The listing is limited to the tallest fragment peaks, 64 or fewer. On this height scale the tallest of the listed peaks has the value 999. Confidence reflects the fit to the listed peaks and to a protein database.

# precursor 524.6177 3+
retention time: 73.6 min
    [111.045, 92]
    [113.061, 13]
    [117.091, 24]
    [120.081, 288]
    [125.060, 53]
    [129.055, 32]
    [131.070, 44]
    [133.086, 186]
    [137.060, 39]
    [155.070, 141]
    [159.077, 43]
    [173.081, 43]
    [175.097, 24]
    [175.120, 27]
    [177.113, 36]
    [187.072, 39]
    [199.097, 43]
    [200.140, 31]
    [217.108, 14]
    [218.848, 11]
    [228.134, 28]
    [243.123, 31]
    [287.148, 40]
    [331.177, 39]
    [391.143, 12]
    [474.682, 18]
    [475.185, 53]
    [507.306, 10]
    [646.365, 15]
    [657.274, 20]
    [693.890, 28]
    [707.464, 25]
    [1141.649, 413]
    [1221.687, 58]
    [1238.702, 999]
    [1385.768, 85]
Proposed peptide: DAFPPLREPVFQR
Confidence in the match: 80%
Alternative assignments: none of these (prob. 20%)
Matched peaks: y_10 1238.702, y_9 1141.649, F immonium 120.081, y_11 1385.768, y_10-NH3 1221.687, a_2 159.077, b_2 187.072, y_1 175.120, y_5 646.365

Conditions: Origin (species): Homo sapiens. Experimental condition: extract: MHC class I immunoprecipitated peptides. Peptides analyzed as is, no protease digest. Spectrometer: orbitrap.